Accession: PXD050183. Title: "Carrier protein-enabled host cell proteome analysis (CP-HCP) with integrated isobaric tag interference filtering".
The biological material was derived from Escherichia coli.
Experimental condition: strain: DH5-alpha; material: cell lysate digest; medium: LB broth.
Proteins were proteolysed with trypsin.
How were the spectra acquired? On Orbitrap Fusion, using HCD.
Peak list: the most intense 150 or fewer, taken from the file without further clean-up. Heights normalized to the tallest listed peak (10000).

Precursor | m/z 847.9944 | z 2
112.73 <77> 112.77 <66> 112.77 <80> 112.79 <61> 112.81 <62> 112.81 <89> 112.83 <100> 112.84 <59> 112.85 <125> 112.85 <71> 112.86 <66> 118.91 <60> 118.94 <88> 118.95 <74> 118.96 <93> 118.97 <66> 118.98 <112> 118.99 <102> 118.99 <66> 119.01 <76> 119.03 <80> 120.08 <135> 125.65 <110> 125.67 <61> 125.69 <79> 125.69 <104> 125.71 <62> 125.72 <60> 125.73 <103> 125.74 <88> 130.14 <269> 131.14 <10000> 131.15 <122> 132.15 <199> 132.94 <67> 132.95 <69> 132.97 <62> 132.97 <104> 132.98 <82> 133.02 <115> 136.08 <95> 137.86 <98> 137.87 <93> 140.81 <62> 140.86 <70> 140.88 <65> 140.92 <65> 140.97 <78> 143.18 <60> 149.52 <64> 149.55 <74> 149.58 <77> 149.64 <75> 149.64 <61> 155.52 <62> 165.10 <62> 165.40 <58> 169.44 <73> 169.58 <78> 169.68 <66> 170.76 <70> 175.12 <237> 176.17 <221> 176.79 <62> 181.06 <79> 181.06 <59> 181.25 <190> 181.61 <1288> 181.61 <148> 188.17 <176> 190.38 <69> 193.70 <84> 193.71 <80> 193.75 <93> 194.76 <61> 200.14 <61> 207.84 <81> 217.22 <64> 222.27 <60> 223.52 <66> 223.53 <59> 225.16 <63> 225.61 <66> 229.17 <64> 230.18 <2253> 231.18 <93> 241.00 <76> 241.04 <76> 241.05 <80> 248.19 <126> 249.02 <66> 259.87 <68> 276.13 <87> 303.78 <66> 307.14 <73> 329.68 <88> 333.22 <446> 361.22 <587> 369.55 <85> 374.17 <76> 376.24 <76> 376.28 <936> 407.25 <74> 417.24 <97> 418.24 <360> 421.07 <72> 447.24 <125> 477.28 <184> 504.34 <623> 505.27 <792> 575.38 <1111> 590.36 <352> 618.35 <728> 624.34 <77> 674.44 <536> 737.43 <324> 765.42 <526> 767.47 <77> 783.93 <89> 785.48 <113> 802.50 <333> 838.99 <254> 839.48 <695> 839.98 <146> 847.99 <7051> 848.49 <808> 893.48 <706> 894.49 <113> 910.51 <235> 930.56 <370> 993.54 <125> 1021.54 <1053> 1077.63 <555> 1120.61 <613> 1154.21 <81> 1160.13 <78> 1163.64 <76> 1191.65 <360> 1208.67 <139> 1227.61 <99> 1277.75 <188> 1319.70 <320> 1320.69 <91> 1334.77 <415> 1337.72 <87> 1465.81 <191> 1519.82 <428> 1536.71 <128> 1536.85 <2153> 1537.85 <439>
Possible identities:
1. [+229.1629]-MGSLFQQVAQK[+229.1629], 99%
Modified residues: a TMT 6/10/11-plex tag on the N-terminus and a TMT 6/10/11-plex tag on K11 | Molecular formula: C70[13C]8H129N17[15N]2O20S | Calculated monoisotopic mass: 1693.9591 Da | Precursor error: +8.9 ppm | Peptide ends: one end was not made by the enzyme | Order not shown by the fragments: none
Peak labels: 120.08 [F immonium], 130.14 [reporter], 131.14 [reporter], 131.15 [reporter], 132.15 [reporter isotope], 276.13 [int. FQ], 333.22 [a1], 361.22 [b1], 376.28 [y1], 418.24 [b2], 477.28 [a3], 504.34 [y2], 505.27 [b3], 575.38 [y3], 590.36 [a4], 618.35 [b4], 674.44 [y4], 737.43 [a5], 765.42 [b5], 785.48 [y5-NH3], 802.50 [y5], 838.99 [precursor-H2O²⁺], 839.48 [precursor-NH3²⁺], 839.98 [precursor-NH3²⁺ isotope], 847.99 [precursor²⁺], 848.49 [precursor²⁺ isotope], 893.48 [b6], 894.49 [b6 isotope], 930.56 [y6], 993.54 [a7], 1021.54 [b7], 1077.63 [y7], 1120.61 [b8], 1191.65 [b9], 1277.75 [y9], 1319.70 [b10], 1320.69 [b10 isotope], 1334.77 [y10]